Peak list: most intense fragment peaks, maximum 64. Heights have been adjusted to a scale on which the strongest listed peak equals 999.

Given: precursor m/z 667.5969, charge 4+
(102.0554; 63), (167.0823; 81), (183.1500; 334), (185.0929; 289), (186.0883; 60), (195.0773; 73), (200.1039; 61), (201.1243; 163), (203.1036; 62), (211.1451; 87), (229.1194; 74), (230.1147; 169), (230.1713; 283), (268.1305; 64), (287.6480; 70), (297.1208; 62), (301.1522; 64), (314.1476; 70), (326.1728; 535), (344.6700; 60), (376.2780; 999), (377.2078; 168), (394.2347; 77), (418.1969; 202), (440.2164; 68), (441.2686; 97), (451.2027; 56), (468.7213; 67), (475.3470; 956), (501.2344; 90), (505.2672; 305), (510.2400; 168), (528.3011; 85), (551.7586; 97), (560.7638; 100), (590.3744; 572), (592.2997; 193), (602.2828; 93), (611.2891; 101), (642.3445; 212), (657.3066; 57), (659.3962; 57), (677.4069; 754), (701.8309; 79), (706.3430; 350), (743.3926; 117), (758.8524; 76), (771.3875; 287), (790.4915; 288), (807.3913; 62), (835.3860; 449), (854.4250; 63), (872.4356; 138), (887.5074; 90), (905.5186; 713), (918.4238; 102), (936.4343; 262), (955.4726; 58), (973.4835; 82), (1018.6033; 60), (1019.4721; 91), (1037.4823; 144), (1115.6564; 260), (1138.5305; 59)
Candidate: [+229.1629]-M[+15.9949]QSNETTTTQANPIDLSDVK[+229.1629] [very strong, 99%]
Modified residues: a TMT 6/10/11-plex tag on the N-terminus, oxidation on M1 and a TMT 6/10/11-plex tag on K20
Molecular formula: C105[13C]8H189N27[15N]2O42S
Mass error: +4.1 ppm
Explained intensity: 84%
Cleavages seen: 16 of 19
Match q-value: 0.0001
Precursor neutral mass: 2666.358 Da
Order not shown by the fragments: T9-N12
Matched peaks:
102.0554  E immonium
183.1500  int. PI-CO
185.0929  int. TT-H2O
186.0883  int. AN
200.1039  int. QA
201.1243  int. LS
203.1036  int. TT
211.1451  int. PI
229.1194  int. ID
230.1147  int. TQ
230.1713  cleaved tag
301.1522  int. TQA
314.1476  int. QAN
326.1728  int. PID
376.2780  y_1+
377.2078  b_1+
440.2164  int. NPID
441.2686  b_2-CH4SO+
475.3470  y_2+
505.2672  b_2+
528.3011  b_3-CH4SO+
590.3744  y_3+
592.2997  b_3+
642.3445  b_4-CH4SO+
659.3962  y_4-H2O+
677.4069  y_4+
706.3430  b_4+
771.3875  b_5-CH4SO+
790.4915  y_5+
807.3913  a_5+
835.3860  b_5+
872.4356  b_6-CH4SO+
887.5074  y_6-H2O+
905.5186  y_6+
918.4238  b_6-H2O+
936.4343  b_6+
973.4835  b_7-CH4SO+
1018.6033  y_7+
1019.4721  b_7-H2O+
1037.4823  b_7+
1115.6564  y_8+
1138.5305  b_8+

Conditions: Sample species: Desulfitobacterium hafniense DCB-2. Proteins were subjected to digestion with trypsin. Fragmentation by HCD; spectra measured on Orbitrap Fusion Lumos.